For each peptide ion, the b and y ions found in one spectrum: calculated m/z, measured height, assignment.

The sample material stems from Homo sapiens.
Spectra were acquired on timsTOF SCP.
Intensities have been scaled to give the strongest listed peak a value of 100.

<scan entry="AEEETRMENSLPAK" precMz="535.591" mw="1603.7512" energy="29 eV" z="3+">
<mz_array>315.2027 330.1296 358.6641 488.7057 515.3188 560.2198 573.8004 629.3617 638.3217 702.8430 767.3643</mz_array>
<intensity_array>81 62 62 100 35 56 60 31 60 92 63</intensity_array>
<assignment>"y_3" "b_3" "b_6++" "b_8++" "y_5" "b_5" "y_10++" "y_6" "y_11++" "y_12++" "y_13++"</assignment>
</scan>

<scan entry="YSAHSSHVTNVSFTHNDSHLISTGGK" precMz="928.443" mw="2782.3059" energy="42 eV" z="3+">
<mz_array>251.1026 449.2354 450.2509 459.1987 546.2307 633.2627 633.3153 635.7942 675.4036 942.9166 970.4377 1007.5031 1014.5214 1163.0646 1518.6971</mz_array>
<intensity_array>90 90 52 44 50 46 81 68 73 65 18 94 100 7 7</intensity_array>
<assignment>"b_2" "y_5" "y_9++" "b_4" "b_5" "b_6" "y_12++" "b_12++" "y_7" "b_17++" "b_9" "y_19++" "y_10" "y_22++" "b_14"</assignment>
</scan>

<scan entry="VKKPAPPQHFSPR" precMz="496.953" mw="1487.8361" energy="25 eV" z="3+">
<mz_array>311.2078 322.1692 356.2656 359.2037 434.7249 483.2512 492.2929 506.2722 518.7698 567.2961 609.3431 631.3436 643.3311 718.4610 771.3896 846.5196 868.4424 965.4952</mz_array>
<intensity_array>34 52 17 31 20 86 43 23 74 100 29 68 19 27 32 30 27 28</intensity_array>
<assignment>"b_6++" "y_5++" "b_3" "y_3" "y_7++" "y_8++" "b_9++" "y_4" "y_9++" "y_10++" "b_11++" "y_11++" "y_5" "b_7" "y_6" "b_8" "y_7" "y_8"</assignment>
</scan>

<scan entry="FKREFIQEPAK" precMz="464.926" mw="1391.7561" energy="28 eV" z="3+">
<mz_array>315.2027 411.2371 444.2453 475.2664 559.3036 561.3143 572.3038 623.3511 685.3879 708.3828 821.4669 949.5254</mz_array>
<intensity_array>100 65 60 64 22 55 34 53 55 20 62 34</intensity_array>
<assignment>"y_3" "b_6++" "y_4" "b_7++" "y_9++" "b_4" "y_5" "y_10++" "y_6" "b_5" "b_6" "b_7"</assignment>
</scan>

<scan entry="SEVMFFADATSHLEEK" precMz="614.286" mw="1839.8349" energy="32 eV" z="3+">
<mz_array>276.1554 316.1503 518.2820 550.7646 655.3409 697.8329 763.3532 843.4207 914.4578 1029.4847</mz_array>
<intensity_array>6 87 70 100 81 81 72 28 38 38</intensity_array>
<assignment>"y_2" "b_3" "y_4" "y_10++" "y_5" "y_12++" "y_13++" "y_7" "y_8" "y_9"</assignment>
</scan>